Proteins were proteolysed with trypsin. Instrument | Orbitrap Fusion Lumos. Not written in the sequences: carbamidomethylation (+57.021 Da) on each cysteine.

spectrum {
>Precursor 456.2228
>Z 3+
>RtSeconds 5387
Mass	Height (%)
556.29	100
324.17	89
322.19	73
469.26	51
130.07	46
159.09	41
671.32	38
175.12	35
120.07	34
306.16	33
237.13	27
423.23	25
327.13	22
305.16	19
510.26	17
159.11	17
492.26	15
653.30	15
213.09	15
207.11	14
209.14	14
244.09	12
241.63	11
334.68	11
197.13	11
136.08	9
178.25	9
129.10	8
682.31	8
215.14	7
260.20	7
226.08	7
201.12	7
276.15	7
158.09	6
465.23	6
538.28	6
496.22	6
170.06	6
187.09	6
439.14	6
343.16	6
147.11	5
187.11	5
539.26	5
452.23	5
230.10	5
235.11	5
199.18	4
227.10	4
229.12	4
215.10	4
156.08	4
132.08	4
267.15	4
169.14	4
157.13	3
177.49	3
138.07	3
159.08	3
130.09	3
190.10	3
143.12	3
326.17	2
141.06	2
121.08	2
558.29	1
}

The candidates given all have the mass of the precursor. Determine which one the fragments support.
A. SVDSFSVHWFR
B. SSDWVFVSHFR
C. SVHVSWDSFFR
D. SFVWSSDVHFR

Choice C (SVHVSWDSFFR). The number of matched b and y ions is 3 for A, 2 for B, 9 for C and 3 for D.

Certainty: confident
Interpreted peaks:
556.29: y(4)
324.17: b(3)
322.19: y(2)
469.26: y(3)
159.09: imm(W)
671.32: y(5)
175.12: y(1)
306.16: b(3)-H2O
237.13: int(VH)
423.23: b(4)
305.16: y(2)-NH3
510.26: b(5)
159.11: a(2)
492.26: b(5)-H2O
653.30: y(5)-H2O
207.11: int(SF-CO)
209.14: int(VH-CO)
158.09: y(1)-NH3
538.28: y(4)-H2O
187.11: b(2)
539.26: y(4)-NH3
452.23: y(3)-NH3
235.11: int(SF)